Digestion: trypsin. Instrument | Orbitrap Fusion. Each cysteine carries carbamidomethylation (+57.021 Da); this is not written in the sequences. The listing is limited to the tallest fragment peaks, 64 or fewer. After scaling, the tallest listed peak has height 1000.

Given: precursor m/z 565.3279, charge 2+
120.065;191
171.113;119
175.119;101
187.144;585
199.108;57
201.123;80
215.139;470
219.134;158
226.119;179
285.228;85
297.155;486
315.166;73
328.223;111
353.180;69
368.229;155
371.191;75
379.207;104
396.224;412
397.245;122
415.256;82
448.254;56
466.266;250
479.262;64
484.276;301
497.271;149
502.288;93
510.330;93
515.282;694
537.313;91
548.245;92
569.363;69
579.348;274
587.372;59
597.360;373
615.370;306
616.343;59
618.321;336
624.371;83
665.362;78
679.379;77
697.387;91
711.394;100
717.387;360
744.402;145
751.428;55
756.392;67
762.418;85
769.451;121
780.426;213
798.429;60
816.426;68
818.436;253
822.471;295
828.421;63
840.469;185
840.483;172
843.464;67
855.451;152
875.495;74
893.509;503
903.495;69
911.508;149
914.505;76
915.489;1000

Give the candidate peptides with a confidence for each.
1. TLLSSIPGAAVT 99%

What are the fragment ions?
y1 120.065, internal AV 171.113, a2 187.144, y2-H2O 201.123, b2 215.139, y2 219.134, internal PGA 226.119, internal PGAA 297.155, b3 328.223, internal PGAAV 396.224, b4-H2O 397.245, b4 415.256, b5-H2O 484.276, y6-H2O 497.271, b5 502.288, y6 515.282, a6 587.372, b6-H2O 597.360, b6 615.370, y8-H2O 697.387, b8-H2O 751.428, b8 769.451, b9-H2O 822.471, b9 840.483, b10-H2O 893.509

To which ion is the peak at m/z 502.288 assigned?
Peak at m/z 502.288, assigned b5: the first 5 residues (TLLSS), charge 1+.